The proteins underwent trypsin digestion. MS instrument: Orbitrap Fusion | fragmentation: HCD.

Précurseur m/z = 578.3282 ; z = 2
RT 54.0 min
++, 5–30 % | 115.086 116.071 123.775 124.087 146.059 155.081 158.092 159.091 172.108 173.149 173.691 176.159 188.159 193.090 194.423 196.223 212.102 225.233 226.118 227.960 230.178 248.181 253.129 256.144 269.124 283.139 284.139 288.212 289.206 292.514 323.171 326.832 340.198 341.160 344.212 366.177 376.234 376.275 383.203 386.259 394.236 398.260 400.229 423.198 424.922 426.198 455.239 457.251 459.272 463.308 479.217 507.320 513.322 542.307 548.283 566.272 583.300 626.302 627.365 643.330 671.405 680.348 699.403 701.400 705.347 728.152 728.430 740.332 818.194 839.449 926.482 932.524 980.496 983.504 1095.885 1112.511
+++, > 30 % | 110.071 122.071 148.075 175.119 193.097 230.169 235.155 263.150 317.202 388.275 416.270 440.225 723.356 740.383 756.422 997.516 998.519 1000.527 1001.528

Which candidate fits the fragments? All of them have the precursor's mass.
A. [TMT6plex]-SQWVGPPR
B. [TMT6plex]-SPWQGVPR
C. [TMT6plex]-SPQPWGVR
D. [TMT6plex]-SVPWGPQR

D
Compare the matched b and y ions: 3 for A, 3 for B, 4 for C and 11 for D.

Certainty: 0.99
Fragment matches:
ion	m/z
y1-NH3+	158.092
imm(W)	159.091
y1+	175.119
whole tag	230.169
int GPQ	283.139
a1+	289.206
b1+	317.202
int PWG	341.160
y3-NH3+	383.203
a2+	388.275
b2-H2O+	398.260
y3+	400.229
b2+	416.270
y4-NH3+	440.225
y4+	457.251
b3+	513.322
int PWGPQ	566.272
y5-NH3+	626.302
y5+	643.330
a4+	671.405
b4+	699.403
y6-NH3+	723.356
a5+	728.430
y6+	740.383
b5+	756.422
y7+	839.449